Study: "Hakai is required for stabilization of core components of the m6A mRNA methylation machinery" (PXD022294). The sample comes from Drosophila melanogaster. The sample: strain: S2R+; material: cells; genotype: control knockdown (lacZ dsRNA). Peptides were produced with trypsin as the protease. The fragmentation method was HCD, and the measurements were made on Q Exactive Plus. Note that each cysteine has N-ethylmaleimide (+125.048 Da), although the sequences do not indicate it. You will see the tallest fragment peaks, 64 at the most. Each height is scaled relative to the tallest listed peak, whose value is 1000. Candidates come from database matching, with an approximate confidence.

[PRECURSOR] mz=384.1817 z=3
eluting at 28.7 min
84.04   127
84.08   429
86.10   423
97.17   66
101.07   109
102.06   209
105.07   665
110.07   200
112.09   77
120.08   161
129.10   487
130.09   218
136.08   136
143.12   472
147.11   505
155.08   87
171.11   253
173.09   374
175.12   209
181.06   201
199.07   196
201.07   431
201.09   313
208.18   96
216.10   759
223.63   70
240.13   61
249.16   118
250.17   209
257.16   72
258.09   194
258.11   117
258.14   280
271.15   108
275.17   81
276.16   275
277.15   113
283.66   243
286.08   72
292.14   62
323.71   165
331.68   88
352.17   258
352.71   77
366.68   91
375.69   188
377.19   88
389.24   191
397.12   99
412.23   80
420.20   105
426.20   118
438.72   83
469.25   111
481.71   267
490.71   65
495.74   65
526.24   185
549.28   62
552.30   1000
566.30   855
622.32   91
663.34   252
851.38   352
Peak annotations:
* 147.11 = y1 +K
* 275.17 = y2 +Q
* 412.23 = y3 +H
* 469.25 = y4 +G
* 566.30 = y5 +P
* 283.66 = y5²⁺
* 851.38 = y7 +GC
* 426.20 = y7²⁺
* 490.71 = y8²⁺ +E
* 526.24 = y9²⁺ +A
* 171.11 = b2 +VA
* 129.10 = y1-H2O
* 130.09 = y1-NH3
* 257.16 = y2-H2O
* 258.14 = y2-NH3
* 549.28 = y5-NH3
* 481.71 = y8-H2O²⁺
* 143.12 = a2
* 258.11 = int(AEG)
* 292.14 = int(PGH)
* 420.20 = int(PGHQ)
* 84.04 = immonium E-H2O
* 84.08 = immonium K-NH3
* 101.07 = immonium Q
* 102.06 = immonium E
* 110.07 = immonium H
Suggested sequence: VAEGCPGHQK (prob. 0.99)
PTMs: only the fixed ones
Chemical formula: C48H75N15O16S
Mass error: -0.4 ppm
Cleavages seen: 8 of 9
Protein match: Vinculin (Vinc, O46037)
Location: 421-430
Protein's organism: Drosophila melanogaster
Measured neutral mass: 1149.523 Da